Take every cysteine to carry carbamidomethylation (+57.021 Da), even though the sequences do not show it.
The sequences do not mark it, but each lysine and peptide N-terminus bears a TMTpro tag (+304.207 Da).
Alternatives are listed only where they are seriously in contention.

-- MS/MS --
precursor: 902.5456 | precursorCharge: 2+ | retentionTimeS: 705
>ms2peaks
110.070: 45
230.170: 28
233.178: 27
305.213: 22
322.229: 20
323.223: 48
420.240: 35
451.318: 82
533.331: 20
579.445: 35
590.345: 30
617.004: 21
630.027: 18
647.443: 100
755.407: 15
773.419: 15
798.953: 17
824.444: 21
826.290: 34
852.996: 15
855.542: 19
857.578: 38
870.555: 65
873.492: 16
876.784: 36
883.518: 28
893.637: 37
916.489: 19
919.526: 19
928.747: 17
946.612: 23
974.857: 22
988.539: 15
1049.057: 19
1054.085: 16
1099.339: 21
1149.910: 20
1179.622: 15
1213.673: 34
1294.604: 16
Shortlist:
- DLGPM(+15.99)IPLPVK: 0.99
Calculated monoisotopic mass: 1803.0825 Da
Mass error: -3.3 ppm
Backbone bonds with an ion: 6 of 10
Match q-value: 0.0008
Observed mass: 1803.077 Da
Labelled peaks: 305.213: whole tag | 420.240: b1 | 451.318: y1 | 533.331: b2 | 590.345: b3 | 647.443: y3 | 857.578: y5 | 883.518: b6-CH4SO

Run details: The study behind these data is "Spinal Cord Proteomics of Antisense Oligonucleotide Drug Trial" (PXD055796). Sample origin: Homo sapiens. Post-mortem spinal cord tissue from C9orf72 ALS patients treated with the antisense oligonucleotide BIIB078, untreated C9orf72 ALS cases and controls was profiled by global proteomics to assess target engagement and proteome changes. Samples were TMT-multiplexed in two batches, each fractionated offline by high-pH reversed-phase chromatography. Experimental condition: run type: fraction series; material: spinal cord tissue; extract: high-pH reversed-phase peptide fraction; fraction: 28. Peptides were produced with trypsin as the protease. Instrument used: Orbitrap Astral. Fragmentation used: HCD.